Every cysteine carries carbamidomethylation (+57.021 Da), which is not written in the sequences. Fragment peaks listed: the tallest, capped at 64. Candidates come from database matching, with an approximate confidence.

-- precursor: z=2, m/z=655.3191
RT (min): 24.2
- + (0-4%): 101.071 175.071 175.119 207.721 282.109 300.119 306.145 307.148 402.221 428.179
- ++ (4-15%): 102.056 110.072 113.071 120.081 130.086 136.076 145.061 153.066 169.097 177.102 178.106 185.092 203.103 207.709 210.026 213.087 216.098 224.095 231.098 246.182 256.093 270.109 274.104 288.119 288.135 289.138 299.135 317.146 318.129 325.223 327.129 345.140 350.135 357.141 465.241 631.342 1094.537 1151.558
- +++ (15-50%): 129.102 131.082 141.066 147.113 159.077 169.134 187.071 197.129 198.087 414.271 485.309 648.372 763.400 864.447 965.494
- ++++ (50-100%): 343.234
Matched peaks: none made
Plausible peptides: no peptide assigned
Neutral mass: 1308.624 Da

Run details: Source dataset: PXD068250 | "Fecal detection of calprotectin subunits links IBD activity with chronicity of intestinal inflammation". Sample source (organism): Homo sapiens. The digestion used trypsin. Peptides were fragmented with HCD and the spectra were recorded on Orbitrap Eclipse.